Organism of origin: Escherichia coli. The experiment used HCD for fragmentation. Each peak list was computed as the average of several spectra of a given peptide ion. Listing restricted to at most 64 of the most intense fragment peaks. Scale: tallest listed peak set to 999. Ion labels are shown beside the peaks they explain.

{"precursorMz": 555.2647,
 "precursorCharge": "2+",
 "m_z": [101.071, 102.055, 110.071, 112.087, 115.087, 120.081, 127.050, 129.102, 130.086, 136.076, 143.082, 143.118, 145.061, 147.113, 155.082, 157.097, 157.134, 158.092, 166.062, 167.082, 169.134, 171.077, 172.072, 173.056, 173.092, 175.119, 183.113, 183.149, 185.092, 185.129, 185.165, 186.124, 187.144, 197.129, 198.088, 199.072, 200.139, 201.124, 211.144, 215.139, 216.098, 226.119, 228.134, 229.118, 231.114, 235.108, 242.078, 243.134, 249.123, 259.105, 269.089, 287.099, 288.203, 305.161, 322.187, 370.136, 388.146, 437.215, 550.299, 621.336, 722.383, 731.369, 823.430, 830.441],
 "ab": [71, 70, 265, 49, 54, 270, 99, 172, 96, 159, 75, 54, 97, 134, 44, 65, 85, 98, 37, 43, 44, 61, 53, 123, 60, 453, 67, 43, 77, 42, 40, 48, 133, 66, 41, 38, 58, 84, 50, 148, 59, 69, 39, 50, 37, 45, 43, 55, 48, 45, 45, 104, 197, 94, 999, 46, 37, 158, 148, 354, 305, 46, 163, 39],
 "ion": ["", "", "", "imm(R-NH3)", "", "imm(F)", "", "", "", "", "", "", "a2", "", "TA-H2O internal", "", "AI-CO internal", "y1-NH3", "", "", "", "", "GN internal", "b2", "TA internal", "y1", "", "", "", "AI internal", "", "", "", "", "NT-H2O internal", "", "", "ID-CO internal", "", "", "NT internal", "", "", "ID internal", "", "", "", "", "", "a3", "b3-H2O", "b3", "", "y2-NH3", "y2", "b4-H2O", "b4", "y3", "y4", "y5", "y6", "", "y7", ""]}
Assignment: N(deam)GNTTAIDFR
Assignment confidence: 95%
Mods: deamidation on N1
Backbone bonds with an ion: 8 of 9
Protein: Glutathione hydrolase proenzyme (ggt, P18956)
Order taken from the database: N1-G2